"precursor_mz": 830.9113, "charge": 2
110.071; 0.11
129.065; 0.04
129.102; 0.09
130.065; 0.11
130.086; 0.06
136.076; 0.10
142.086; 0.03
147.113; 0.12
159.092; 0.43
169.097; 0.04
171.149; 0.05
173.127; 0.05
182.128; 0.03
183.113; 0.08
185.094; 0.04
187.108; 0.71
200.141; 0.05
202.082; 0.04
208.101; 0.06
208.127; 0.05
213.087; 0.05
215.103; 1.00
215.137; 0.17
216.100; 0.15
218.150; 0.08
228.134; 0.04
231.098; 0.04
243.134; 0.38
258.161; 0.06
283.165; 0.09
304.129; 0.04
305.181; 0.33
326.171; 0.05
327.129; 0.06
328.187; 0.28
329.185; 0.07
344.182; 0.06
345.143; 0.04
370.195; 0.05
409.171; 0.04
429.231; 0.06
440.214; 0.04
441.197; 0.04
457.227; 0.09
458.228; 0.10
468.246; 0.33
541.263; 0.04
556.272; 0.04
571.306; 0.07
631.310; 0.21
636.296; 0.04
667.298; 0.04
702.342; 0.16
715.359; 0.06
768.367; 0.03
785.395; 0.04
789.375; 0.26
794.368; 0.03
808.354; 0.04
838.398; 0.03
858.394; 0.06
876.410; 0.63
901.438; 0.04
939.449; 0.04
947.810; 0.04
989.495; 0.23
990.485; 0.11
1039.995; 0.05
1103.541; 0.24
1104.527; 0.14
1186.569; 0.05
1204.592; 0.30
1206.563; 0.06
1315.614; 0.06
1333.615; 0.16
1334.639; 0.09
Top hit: DVLETNLSSAYYSAK
Estimated confidence: 99%
Formula: C73H113N17O27; Calculated mass: 1659.7992 Da; Precursor mass error: +5.3 ppm; Explained intensity: 71%; Bond coverage: 13 of 14; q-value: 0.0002; Neutral mass: 1659.808 Da
Annotated peaks: y1-H2O 129.102; y1-NH3 130.086; imm(Y) 136.076; y1 147.113; a2 187.108; y2-H2O 200.141; int. ET-H2O 213.087; b2 215.103; int. LE-CO 215.137; y2 218.150; int. NL 228.134; int. ET 231.098; int. LE 243.134; y3 305.181; int. LET-H2O 326.171; int. ETN-H2O 327.129; b3 328.187; int. LET 344.182; int. ETN 345.143; int. SSAY 409.171; a4 429.231; b4 457.227; int. LETN 458.228; y4 468.246; y5 631.310; y6 702.342; b7-NH3 768.367; b7 785.395; y7 789.375; y8-H2O 858.394; y8 876.410; y9 989.495; y10 1103.541; y11-H2O 1186.569; y11 1204.592; y12-H2O 1315.614; y12 1333.615

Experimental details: Peptides were produced with trypsin as the protease. Instrument: Q Exactive; fragmentation: HCD.